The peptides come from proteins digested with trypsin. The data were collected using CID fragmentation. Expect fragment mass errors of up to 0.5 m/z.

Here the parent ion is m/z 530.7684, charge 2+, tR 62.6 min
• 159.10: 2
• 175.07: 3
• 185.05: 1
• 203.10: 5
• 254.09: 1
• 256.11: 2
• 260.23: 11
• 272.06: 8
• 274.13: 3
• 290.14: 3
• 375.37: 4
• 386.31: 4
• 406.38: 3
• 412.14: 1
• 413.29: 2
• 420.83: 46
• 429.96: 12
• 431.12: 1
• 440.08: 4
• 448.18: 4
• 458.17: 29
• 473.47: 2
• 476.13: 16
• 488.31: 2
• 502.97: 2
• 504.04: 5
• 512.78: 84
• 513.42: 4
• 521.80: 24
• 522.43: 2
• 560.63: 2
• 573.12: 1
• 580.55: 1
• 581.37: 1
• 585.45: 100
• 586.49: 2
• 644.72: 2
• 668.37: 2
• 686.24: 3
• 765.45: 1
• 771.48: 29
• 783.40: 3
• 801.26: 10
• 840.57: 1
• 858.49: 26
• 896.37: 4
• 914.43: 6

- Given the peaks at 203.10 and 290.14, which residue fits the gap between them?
  Measured gap 87.04 versus residue mass 87.03: a match to serine (S).

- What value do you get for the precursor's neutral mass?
  1059.522 Da, from (m/z − 1.00728) × 2.

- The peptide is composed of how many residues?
  9 residues in total.

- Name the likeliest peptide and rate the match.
  DSSWPLDIK
Probability correct: 99%
Close rivals: none

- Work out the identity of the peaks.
  585.45 is y5+, 420.83 is y7-H2O++, 458.17 is b4-H2O+, 771.48 is y6+, 858.49 is y7+, 521.80 is p-H2O++, 476.13 is b4+, 429.96 is y7++, 260.23 is y2+, 801.26 is b7+, 272.06 is b3-H2O+, 914.43 is b8+, 203.10 is b2+, 896.37 is b8-H2O+, 375.37 is y3+, 448.18 is a4+, 386.31 is y6++, 783.40 is b7-H2O+, 686.24 is b6+, 175.07 is a2+, 290.14 is b3+, 159.10 is immonium W, 668.37 is b6-H2O+, 586.49 is y5+ iso1

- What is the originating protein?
  Aconitate hydratase, mitochondrial (CGI_10020381, K1QMY1), residues 371 to 379; it is shared, with other genes numbering 3.

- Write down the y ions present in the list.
  y2, y3, y5, y6 and y7.

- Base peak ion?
  The peak at m/z 585.45 is the ion y5+, which here means the last 5 residues (PLDIK), charge 1+.